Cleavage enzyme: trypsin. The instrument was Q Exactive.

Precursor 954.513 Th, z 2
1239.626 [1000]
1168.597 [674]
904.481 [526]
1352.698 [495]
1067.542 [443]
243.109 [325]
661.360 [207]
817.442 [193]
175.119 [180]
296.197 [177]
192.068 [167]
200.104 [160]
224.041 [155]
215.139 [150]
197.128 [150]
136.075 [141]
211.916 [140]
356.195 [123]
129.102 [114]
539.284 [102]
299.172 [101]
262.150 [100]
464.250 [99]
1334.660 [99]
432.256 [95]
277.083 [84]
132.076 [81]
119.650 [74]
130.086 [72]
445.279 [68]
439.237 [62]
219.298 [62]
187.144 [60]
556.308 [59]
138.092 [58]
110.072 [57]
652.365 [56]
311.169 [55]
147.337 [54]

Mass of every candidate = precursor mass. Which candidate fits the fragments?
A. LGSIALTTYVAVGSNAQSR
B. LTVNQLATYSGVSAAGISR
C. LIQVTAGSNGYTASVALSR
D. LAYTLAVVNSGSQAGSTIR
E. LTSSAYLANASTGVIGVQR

B

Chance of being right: 0.99
Fragment annotation: [(136.08, "imm Y"), (175.12, "y1"), (187.14, "a2"), (197.13, "b2-H2O"), (200.10, "int. AAG"), (215.14, "b2"), (243.11, "int. NQ"), (262.15, "y2"), (296.20, "b3-H2O"), (432.26, "y4"), (539.28, "b5-NH3"), (556.31, "b5"), (652.37, "b6-NH3"), (661.36, "y7"), (817.44, "y9"), (904.48, "y10"), (1067.54, "y11"), (1168.60, "y12"), (1239.63, "y13"), (1352.70, "y14")]